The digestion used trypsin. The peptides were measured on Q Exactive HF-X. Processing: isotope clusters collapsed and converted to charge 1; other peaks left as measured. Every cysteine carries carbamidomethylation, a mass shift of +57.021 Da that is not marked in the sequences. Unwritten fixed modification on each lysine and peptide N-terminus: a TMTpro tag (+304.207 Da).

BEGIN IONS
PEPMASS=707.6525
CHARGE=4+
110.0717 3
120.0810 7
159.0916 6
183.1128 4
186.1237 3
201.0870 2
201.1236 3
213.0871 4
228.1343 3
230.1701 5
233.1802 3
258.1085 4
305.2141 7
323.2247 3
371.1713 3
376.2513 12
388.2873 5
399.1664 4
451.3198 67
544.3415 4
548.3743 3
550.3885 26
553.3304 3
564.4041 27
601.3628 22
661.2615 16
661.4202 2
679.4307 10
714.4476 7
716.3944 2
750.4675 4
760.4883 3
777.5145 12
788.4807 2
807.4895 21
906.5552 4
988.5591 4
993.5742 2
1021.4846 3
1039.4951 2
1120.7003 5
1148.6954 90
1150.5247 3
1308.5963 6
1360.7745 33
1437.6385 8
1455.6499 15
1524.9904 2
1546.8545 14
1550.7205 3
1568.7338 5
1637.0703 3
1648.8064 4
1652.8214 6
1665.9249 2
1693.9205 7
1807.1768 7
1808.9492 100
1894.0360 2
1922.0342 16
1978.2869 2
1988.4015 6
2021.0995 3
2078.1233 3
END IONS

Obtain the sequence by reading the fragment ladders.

With m/z 707.6525 and charge 4+, the precursor has a neutral mass of 2826.581 Da.

The y ladder begins at 19.018 (water plus a proton) and is read from the C-terminus:
y1 451.3198: +432.3020 = K(+304.21)
y2 550.3885: +99.0687 = V
y3 679.4307: +129.0422 = E
y4 750.4675: +71.0368 = A
y5 807.4895: +57.0220 = G
y6 906.5552: +99.0657 = V
Last y -> MH+ (whole peptide): 1921.03 = a stretch of undetermined residues

Beginning at a proton (1.007), read the b ions from the N-terminus:
b2 553.3304: +552.3231 = tentatively F + T, after taking off the terminal +304.21, order unknown
b3 716.3944: +163.0640 = Y
b4 1148.6954: +432.3010 = K(+304.21)
b6 1360.7745: +212.0791 = tentatively D + P, order unknown
b7 1546.8545: +186.0800 = W
b8 1693.9205: +147.0660 = F
b9 1808.9492: +115.0287 = D
b10 1922.0342: +113.0850 = L/I
b11 2021.0995: +99.0653 = V
b12 2078.1233: +57.0238 = G

These singly charged ions give only part of the sequence: [gap 552.3231]YK[gap 212.0791]WFDLVGAEVK. I and L are not distinguished.

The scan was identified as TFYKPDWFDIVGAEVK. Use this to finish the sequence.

552.3231: [TMTpro]-TF, 552.323 by calculation
212.0791: PD, 212.080 by calculation
Peptide mass: 2826.578 Da (calculated).

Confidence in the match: very strong, 99%
Fragment ions: 120.0810 -> Imm-F, 159.0916 -> Imm-W, 201.0870 -> internal-AE, 213.0871 -> internal-PD, 228.1343 -> internal-VGA, 258.1085 -> internal-GAE, 305.2141 -> tag ion, 399.1664 -> internal-PDW, 451.3198 -> y1, 550.3885 -> y2, 553.3304 -> b2, 661.2615 -> internal-PDWFD, 661.4202 -> y3-H2O, 679.4307 -> y3, 716.3944 -> b3, 750.4675 -> y4, 807.4895 -> y5, 906.5552 -> y6, 1120.7003 -> a4, 1148.6954 -> b4, 1360.7745 -> b6, 1546.8545 -> b7, 1665.9249 -> a8, 1693.9205 -> b8, 1808.9492 -> b9, 1894.0360 -> a10, 1922.0342 -> b10, 2021.0995 -> b11, 2078.1233 -> b12